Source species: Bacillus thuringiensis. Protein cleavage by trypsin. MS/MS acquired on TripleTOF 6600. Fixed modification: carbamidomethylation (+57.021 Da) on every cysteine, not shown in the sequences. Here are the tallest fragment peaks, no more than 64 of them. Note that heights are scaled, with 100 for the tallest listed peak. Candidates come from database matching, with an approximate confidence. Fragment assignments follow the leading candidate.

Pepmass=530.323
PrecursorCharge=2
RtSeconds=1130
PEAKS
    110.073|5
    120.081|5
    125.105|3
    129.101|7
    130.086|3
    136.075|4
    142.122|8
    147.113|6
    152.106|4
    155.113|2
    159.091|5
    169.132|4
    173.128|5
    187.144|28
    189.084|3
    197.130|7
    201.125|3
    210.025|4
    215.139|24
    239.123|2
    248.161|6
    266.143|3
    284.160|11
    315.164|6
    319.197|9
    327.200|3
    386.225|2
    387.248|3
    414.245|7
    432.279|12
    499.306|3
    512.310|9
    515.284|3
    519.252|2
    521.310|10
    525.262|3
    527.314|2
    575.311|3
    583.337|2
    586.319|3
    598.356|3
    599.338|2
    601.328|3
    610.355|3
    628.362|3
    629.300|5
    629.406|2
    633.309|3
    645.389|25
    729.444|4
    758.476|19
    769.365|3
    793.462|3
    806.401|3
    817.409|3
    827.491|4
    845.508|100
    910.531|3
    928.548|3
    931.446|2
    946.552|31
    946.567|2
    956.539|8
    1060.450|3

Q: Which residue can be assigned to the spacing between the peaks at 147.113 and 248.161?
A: The gap is 101.048, which matches threonine (T), residue mass 101.048.

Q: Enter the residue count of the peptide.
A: 10 residues in total.

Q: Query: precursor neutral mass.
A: 1058.631 Da [(m/z − 1.00728) × 2].

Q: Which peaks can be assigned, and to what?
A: 147.113 y1 +K; 248.161 y2 +T; 319.197 y3 +A; 432.279 y4 +I; 645.389 y6 +NV; 758.476 y7 +L; 845.508 y8 +S; 946.552 y9 +T; 215.139 b2 +LT; 628.362 b6; 129.101 y1-H2O; 130.086 y1-NH3; 827.491 y8-H2O; 928.548 y9-H2O; 197.130 b2-H2O; 284.160 b3-H2O; 610.355 b6-H2O; 187.144 a2; 521.310 parent-H2O 2+; 173.128 int. SL-CO; 201.125 int. SL; 315.164 int. SLN; 327.200 int. LNV

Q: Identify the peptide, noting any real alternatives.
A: LTSLNVIATK (confidence 0.99)

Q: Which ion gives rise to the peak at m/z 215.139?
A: At m/z 215.139 the ion is b2, which denotes the first 2 residues (LT), charge 1+.